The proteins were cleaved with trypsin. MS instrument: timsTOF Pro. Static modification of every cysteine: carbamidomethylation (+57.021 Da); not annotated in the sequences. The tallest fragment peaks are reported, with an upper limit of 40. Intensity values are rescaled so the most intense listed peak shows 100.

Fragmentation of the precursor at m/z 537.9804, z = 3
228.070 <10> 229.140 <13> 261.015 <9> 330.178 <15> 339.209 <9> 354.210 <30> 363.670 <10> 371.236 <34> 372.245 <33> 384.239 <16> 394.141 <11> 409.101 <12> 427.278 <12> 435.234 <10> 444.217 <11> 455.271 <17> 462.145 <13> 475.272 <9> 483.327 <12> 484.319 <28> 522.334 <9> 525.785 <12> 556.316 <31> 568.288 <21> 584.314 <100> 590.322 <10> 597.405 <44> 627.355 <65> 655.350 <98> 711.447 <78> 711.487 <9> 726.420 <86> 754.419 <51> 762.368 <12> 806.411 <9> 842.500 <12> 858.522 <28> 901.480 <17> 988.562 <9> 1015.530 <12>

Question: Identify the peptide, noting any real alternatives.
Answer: RLNAEAVFNLLPVR
Assignment confidence: 0.99

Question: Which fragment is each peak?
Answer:
b5: 584.31
b6: 655.35
a7: 726.42
y6: 711.45
a6: 627.36
b7: 754.42
y5: 597.41
y3: 371.24
a5: 556.32
y3-17: 354.21
y4: 484.32
y7: 858.52
b8: 901.48
b4: 455.27
b3: 384.24
b9: 1015.53
a4: 427.28

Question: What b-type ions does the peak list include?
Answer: b3, b4, b5, b6, b7, b8 and b9.

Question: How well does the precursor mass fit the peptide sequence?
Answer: The theoretical m/z is 537.9825, which gives an error of -3.9 ppm.

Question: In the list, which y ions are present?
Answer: y3, y4, y5, y6 and y7.